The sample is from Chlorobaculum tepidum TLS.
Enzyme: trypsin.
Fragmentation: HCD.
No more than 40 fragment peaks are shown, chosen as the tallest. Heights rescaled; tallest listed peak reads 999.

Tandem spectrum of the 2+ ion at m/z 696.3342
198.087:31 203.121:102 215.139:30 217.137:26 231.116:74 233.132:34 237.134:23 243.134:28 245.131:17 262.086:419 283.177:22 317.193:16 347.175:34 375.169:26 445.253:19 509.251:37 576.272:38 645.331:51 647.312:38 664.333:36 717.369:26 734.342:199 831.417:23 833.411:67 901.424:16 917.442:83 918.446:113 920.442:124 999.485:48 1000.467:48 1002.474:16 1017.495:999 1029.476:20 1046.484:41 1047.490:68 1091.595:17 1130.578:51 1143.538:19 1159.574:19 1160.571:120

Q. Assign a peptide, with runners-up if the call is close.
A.
#1 GGM[Oxidation]LPSVSASAGGER	firm

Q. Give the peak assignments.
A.
  198.087 b3-CH4SO
  262.086 b3
  347.175 a4
  375.169 b4
  509.251 y11²⁺
  576.272 y6
  647.312 y7
  664.333 prec-CH4SO²⁺
  734.342 y8
  833.411 y9
  920.442 y10
  999.485 y11-H2O
  1000.467 y11-NH3
  1017.495 y11
  1130.578 y12
Likely co-fragmented peptide: VMLESNAAEQAAR, charge 2, m/z 695.34; its peaks: b2 231.116, y3 317.193, y4 445.253, y6 645.331, y9 917.442, y10 1046.484, y11 1159.574